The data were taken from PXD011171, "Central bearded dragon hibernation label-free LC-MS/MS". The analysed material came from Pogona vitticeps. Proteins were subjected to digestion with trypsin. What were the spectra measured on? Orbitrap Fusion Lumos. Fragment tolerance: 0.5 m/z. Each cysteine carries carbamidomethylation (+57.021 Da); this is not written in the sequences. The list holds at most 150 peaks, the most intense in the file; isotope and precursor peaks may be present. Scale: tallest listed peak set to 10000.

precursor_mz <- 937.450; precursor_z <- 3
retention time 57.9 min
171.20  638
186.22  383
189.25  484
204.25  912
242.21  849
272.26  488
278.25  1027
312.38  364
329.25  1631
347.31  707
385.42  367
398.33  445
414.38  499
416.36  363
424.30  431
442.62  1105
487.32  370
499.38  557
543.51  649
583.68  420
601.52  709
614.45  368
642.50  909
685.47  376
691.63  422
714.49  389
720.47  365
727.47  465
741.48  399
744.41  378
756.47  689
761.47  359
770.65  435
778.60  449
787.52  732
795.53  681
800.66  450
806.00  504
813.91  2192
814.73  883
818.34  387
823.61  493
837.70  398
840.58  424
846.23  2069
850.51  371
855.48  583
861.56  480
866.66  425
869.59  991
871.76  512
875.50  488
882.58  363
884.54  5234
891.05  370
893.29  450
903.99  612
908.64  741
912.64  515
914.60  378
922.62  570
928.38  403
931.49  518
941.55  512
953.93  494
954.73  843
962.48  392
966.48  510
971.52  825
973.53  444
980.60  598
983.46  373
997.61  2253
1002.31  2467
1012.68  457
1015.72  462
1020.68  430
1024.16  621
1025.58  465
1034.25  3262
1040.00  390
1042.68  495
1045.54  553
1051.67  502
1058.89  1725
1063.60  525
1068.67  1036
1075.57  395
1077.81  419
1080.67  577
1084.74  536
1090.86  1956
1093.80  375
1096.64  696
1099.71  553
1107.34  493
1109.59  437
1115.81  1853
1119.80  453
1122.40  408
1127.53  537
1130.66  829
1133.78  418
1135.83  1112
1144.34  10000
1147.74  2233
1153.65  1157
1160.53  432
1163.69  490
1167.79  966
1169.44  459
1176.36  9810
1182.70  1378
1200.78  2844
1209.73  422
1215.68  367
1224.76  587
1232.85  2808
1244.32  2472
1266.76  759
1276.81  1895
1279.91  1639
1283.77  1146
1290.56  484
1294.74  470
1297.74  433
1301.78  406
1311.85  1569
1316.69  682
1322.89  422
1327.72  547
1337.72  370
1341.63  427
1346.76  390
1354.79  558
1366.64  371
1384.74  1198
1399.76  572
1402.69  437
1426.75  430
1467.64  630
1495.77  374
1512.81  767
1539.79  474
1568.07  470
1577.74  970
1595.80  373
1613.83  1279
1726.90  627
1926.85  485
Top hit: TSASIGNLCTDARM[Oxidation]YGVLPWNASPGR
Probability: 99%
Modified residues: oxidation on M14
Molecular formula: C119H188N36O39S2
Calculated mass: 2809.3276 Da
Cleavages seen: 15 of 25
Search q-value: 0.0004
Organism: Pogona vitticeps
Observed mass: 2809.328 Da
Residues whose order the peaks leave open: T1-S2, A3-S4, C9-D11, A12-M14, G16-V17, W20-N21, P24-R26
Interpreted peaks: b(2) at 189.25; b(3)-H2O at 242.21; y(3) at 329.25; b(4) at 347.31; y(4)-H2O at 398.33; y(4) at 416.36; y(5) at 487.32; b(8) at 744.41; y(7) at 787.52; y(15)++ at 846.23; y(8) at 884.54; y(9) at 997.61; b(19)++ at 1012.68; y(18)++ at 1034.25; y(19)++ at 1090.86; y(20)++ at 1147.74; y(11) at 1153.65; y(21)++ at 1176.36; y(22)++ or b(23)-H2O++ at 1232.85; y(24)++ at 1311.85; y(12) at 1316.69; b(18) at 1926.85